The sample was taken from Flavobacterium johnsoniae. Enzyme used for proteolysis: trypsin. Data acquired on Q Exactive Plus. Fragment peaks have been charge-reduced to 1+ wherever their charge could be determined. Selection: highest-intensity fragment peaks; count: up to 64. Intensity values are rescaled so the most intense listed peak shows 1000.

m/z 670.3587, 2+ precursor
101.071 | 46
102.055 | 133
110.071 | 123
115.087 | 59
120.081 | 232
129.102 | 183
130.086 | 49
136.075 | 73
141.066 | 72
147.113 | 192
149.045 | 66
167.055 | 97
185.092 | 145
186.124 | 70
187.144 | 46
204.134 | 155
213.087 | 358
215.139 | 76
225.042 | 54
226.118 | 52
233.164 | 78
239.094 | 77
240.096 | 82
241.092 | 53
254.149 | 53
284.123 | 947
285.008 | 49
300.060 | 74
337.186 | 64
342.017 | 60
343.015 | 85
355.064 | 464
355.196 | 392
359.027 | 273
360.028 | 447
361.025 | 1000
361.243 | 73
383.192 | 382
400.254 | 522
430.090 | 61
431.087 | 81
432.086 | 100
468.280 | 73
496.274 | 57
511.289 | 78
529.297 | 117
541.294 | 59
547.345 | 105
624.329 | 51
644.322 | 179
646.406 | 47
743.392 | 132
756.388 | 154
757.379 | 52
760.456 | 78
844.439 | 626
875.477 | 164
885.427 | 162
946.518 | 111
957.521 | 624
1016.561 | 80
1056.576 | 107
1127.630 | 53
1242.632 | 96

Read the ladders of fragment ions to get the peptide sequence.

Charge 2+ and m/z 670.3587 put the neutral mass of the precursor at 1338.703 Da.

y fragments, read from the C-terminus, starting with one water and one proton (19.018):
y1 147.113: +128.095 = K
y2 204.134: +57.021 = G
y4 400.254: +196.120 = a gap that fits P + V (order open)
y5 529.297: +129.043 = E
y6 644.322: +115.025 = D
y7 743.392: +99.070 = V
y8 844.439: +101.047 = T
y9 957.521: +113.082 = L/I
y11 1127.630: +170.109 = a gap that fits A + V, or G + L/I (order open)
From the last y ion to the intact peptide (MH+): 212.08 = a gap that fits D + P (order open)

With a proton (1.007) as the starting point, the b ladder from the N-terminus reads:
b2 213.087: +212.080 = a gap that fits D + P (order open)
b3 284.123: +71.036 = A
b4 383.192: +99.069 = V
b5 496.274: +113.082 = L/I

Reading, N- to C-terminus: [gap 212.080]AVLTVDE[gap 196.120]GK (unresolved stretches are given as masses). Any L could be I.

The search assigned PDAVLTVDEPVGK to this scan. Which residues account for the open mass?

212.080: PD, 212.080 by calculation
196.120: PV, 196.121 by calculation
The whole peptide comes to 1338.703 Da, against 1338.703 measured.

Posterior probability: 0.99
What each peak is:
102.06,immonium E
129.10,y1-18
130.09,y1-17
147.11,y1
185.09,a2
186.12,y2-18
187.14,LT-28 internal
204.13,y2
213.09,b2
215.14,LT internal
254.15,PVG internal
284.12,b3
355.20,a4
383.19,b4
400.25,y4
468.28,a5
496.27,b5
511.29,y5-18
529.30,y5
644.32,y6
743.39,y7
844.44,y8
957.52,y9
1127.63,y11